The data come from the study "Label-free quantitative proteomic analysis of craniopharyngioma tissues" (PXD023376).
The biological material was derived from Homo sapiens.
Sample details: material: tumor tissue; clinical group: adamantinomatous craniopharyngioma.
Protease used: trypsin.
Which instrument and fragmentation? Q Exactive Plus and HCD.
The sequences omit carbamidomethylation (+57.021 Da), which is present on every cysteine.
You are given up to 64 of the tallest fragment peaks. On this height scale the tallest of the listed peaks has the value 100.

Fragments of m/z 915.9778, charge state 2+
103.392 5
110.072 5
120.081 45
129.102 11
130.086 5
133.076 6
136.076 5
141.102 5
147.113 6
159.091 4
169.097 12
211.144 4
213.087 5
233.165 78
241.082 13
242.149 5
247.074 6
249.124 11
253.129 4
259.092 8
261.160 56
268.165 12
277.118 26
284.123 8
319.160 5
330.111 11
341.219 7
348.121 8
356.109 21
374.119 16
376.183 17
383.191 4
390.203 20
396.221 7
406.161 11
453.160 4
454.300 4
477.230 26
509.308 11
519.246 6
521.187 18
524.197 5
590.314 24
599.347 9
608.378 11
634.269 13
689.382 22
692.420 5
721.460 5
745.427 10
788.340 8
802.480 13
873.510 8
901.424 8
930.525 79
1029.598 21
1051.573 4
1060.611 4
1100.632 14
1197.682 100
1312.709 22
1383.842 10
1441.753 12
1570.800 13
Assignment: FLEPWLGDGLLLSAGDK - 0.85; none of these - 0.15
PTMs: none; Formula: C86H131N19O25; Calculated mass: 1829.9564 Da; Intensity explained: 31%; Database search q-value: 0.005; Species: Homo sapiens; Measured neutral mass: 1829.941 Da; Residues the ladder does not order: F1-L2, P4-D8, G9-L11, S13-A14, G15-D16
Fragment matches: {"147.11": "y1", "319.16": "y3", "477.23": "y5", "590.31": "y6", "873.51": "y9", "1570.80": "y15", "261.16": "b2", "390.20": "b3", "129.10": "y1-H2O", "130.09": "y1-NH3", "233.17": "a2", "120.08": "immonium F", "159.09": "immonium W"}